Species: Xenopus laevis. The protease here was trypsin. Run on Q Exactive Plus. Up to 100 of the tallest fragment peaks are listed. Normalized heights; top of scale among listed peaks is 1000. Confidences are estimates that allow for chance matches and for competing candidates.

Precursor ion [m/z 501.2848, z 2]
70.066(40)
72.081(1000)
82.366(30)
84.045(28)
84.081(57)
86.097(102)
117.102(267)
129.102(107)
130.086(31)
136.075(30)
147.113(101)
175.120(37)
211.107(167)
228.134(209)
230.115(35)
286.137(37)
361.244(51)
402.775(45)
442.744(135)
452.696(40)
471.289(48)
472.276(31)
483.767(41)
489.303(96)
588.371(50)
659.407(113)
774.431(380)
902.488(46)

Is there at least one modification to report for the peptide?
No modification to report.

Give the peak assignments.
y1 +K at 147.113, y3 +TL at 361.244, y4 +Q at 489.303, y5 +V at 588.371, y6 +A at 659.407, y7 +D at 774.431, y8 +Q at 902.488, b2 +VQ at 228.134, y1-H2O at 129.102, y1-NH3 at 130.086, y4-H2O at 471.289, y4-NH3 at 472.276, y8-H2O^2+ at 442.744, b2-NH3 at 211.107, internal QT at 230.115, internal DAV at 286.137, imm V at 72.081, imm Q-NH3 at 84.045, imm K-NH3 at 84.081, imm L/I at 86.097

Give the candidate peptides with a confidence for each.
VQDAVQTLK - 99%

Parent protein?
Deoxyribose-phosphate aldolase (dera.S, Q5M957), residues 106 to 114 (shared; other genes: 1).

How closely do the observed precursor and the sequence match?
Theoretical m/z 501.2849; mass error -0.3 ppm.

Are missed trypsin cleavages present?
None.

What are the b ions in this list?
b2.